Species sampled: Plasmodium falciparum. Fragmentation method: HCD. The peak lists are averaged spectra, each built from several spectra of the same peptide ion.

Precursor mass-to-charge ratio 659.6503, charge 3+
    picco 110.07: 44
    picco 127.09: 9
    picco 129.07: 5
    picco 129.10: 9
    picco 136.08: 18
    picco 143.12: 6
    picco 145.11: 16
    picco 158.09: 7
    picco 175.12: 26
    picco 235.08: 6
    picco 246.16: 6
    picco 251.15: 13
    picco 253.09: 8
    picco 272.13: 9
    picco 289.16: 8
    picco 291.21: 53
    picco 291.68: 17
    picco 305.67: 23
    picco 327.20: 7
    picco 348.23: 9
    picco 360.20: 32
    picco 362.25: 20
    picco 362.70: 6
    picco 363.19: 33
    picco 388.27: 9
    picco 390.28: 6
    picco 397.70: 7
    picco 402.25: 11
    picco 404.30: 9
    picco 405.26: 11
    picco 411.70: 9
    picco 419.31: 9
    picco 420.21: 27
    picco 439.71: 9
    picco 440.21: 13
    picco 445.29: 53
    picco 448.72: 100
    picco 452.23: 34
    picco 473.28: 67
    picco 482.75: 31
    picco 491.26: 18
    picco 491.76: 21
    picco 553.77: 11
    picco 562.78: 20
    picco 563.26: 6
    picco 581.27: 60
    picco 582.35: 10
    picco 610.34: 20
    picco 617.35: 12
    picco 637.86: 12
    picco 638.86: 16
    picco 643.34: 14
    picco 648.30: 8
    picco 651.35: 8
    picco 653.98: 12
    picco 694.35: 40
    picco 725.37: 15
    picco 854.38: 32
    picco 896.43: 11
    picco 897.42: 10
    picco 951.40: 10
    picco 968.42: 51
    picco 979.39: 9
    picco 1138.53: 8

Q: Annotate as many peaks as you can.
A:
| m/z | ion |
|---|---|
| 448.72 | b7(2+) |
| 473.28 | b3 |
| 581.27 | y4 |
| 445.29 | a3 |
| 968.42 | y7 |
| 110.07 | imm(H) |
| 694.35 | y5 |
| 452.23 | y3 |
| 363.19 | b5(2+) |
| 360.20 | b2 |
| 854.38 | y6 |
| 420.21 | b6(2+) |
| 175.12 | y1 |
| 305.67 | b4(2+) |
| 610.34 | b4 |
| 136.08 | imm(Y) |
| 145.11 | intact tag |
| 725.37 | b5 |
| 251.15 | internal-IH |
| 440.21 | b7-NH3(2+) |
| 653.98 | p-NH3(3+) |
| 896.43 | b7 |
| 553.77 | b9-NH3(2+) |
| 951.40 | y7-NH3 |
| 582.35 | a4 |
| 897.42 | b7 13C |
| 411.70 | b6-NH3(2+) |
| 272.13 | y2-NH3 |
| 439.71 | b7-H2O(2+) |
| 1138.53 | y9 |
| 253.09 | internal-HD |
| 289.16 | y2 |
| 158.09 | y1-NH3 |
| 246.16 | b1 |
| 563.26 | y4-H2O |

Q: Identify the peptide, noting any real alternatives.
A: (+144.10)-TNIHDNGINC(+57.02)LEYNR (very high)